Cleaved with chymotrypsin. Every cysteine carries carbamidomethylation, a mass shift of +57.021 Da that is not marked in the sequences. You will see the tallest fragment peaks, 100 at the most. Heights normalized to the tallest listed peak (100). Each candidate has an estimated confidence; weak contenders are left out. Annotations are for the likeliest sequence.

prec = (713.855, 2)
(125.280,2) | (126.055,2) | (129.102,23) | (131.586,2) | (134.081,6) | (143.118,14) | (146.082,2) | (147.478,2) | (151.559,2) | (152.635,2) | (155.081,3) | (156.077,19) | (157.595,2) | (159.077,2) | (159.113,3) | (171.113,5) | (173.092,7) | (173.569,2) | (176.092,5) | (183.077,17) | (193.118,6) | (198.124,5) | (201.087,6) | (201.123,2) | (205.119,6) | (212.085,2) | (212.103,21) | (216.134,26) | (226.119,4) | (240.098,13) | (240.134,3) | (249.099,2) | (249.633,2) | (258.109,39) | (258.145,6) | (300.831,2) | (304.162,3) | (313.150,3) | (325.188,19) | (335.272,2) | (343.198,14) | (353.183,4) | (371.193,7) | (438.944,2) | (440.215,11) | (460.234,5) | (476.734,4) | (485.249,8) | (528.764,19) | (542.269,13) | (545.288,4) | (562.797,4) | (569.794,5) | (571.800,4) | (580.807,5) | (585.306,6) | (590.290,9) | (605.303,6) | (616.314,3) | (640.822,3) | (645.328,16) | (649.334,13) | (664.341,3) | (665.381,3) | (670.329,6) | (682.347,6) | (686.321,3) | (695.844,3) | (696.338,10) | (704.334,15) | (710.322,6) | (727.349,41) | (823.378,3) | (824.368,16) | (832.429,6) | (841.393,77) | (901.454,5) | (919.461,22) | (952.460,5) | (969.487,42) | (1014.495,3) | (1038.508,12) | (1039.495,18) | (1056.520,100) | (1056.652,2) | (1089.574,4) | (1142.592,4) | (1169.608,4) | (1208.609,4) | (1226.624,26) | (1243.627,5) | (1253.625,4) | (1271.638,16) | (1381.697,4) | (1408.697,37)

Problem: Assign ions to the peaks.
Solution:
mz,ion
156.077,y1
542.269,y4
670.329,y5
727.349,y6
841.393,y7
969.487,y8
485.249,y8^2+
1056.520,y9
528.764,y9^2+
1169.608,y10
585.306,y10^2+
1226.624,y11
649.334,y12^2+
201.087,b2
258.109,b3
371.193,b4
1142.592,b11
571.800,b11^2+
1271.638,b12
710.322,y6-NH3
823.378,y7-H2O
824.368,y7-NH3
952.460,y8-NH3
476.734,y8-NH3^2+
1038.508,y9-H2O
1039.495,y9-NH3
1208.609,y11-H2O
605.303,y11-NH3^2+
640.822,y12-NH3^2+
183.077,b2-H2O
240.098,b3-H2O
353.183,b4-H2O
440.215,b5-H2O
682.347,b7-H2O
562.797,b11-H2O^2+
1253.625,b12-H2O
173.092,a2
343.198,a4
143.118,int. GI-CO
171.113,int. GI
198.124,int. SK-H2O
201.123,int. IS
216.134,int. SK
240.134,int. GIS-H2O
258.145,int. GIS

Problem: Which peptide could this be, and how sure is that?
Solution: {"EAGISKNGQTREH": "almost certain, 99%"}

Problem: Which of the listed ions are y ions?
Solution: y1, y4, y5, y6, y7, y8, y9, y10, y11 and y12.

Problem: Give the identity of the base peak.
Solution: Peak at m/z 1056.520, assigned y9: the last 9 residues (SKNGQTREH), charge 1+.